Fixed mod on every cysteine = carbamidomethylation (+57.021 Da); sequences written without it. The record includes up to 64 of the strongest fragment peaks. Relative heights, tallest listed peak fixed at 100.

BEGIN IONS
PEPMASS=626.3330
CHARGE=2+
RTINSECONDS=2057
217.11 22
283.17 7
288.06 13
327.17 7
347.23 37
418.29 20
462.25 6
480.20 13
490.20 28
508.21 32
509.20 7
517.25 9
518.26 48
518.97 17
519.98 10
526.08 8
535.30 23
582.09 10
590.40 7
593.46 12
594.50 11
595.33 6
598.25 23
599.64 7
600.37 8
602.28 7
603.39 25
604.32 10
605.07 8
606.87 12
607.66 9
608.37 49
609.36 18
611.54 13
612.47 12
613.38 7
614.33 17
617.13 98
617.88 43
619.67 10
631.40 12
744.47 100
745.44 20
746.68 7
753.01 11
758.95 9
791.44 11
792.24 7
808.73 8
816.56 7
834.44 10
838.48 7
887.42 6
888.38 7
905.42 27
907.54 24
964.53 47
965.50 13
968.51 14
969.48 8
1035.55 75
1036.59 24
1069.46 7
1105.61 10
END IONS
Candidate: SEAGYINVASLK (confident)
Formula: C55H90N14O19 | Monoisotopic mass: 1250.6507 Da | Error: +0.6 ppm | Matched intensity: 61% | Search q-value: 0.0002 | Residues the ladder does not order: S1-E2, S10-L11
Annotation: 217.11 (b2) | 288.06 (b3) | 327.17 (b4-H2O) | 347.23 (y3) | 418.29 (y4) | 480.20 (a5) | 490.20 (b5-H2O) | 508.21 (b5) | 509.20 (b5 iso1) | 517.25 (y5) | 518.26 (y10^2) | 614.33 (y6-NH3) | 617.13 (prec-H2O^2) | 631.40 (y6) | 744.47 (y7) | 745.44 (y7 iso1) | 834.44 (b8) | 887.42 (b9-H2O) | 888.38 (b9-NH3) | 905.42 (b9) | 907.54 (y8) | 964.53 (y9) | 965.50 (y9 iso1) | 1035.55 (y10) | 1036.59 (y10 iso1) | 1105.61 (b11)

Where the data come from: Experimental condition: run type: standard; material: synthetic tryptic peptide pool. The measurements used Orbitrap Fusion ETD as the mass spectrometer and CID for fragmentation. MS2 resolution: low (0.5 m/z tolerance). No biological sample was used; the peptides were synthesised.